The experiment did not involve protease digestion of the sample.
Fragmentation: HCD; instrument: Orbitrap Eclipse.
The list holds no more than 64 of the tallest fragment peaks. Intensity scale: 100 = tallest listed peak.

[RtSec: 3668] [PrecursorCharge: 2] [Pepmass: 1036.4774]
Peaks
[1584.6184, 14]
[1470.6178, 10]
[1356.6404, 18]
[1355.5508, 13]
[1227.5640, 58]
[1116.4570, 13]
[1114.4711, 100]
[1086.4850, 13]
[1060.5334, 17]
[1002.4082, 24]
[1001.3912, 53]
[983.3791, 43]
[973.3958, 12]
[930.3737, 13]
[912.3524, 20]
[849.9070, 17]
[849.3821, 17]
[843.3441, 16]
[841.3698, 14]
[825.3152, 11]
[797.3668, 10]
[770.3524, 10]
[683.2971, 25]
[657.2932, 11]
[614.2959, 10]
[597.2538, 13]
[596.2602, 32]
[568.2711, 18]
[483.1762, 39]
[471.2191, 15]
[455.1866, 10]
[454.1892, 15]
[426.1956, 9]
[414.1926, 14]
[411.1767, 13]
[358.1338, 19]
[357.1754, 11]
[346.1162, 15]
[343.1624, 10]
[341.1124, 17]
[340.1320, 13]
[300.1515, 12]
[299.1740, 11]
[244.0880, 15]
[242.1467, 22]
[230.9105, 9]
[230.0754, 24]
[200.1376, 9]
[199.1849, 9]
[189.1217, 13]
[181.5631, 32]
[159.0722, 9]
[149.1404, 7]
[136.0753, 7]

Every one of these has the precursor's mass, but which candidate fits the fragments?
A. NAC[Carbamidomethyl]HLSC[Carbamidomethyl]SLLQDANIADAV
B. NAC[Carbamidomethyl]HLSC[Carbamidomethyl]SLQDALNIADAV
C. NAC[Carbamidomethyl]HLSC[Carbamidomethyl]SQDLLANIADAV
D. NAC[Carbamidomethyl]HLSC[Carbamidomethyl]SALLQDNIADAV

Answer: D (NAC[Carbamidomethyl]HLSC[Carbamidomethyl]SALLQDNIADAV).

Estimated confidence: very strong
Matched peaks: y2 189.1217, internal DN 230.0754, internal DNI 343.1624, b3 346.1162, y4-H2O 357.1754, internal QDN 358.1338, internal LQDN 471.2191, b4 483.1762, b5 596.2602, b11²⁺ 614.2959, b6 683.2971, b7-H2O 825.3152, b15²⁺ 849.3821, b8-H2O 912.3524, b8 930.3737, a9 973.3958, b9-H2O 983.3791, b9 1001.3912, a10 1086.4850, b10 1114.4711, b11 1227.5640, b13 1470.6178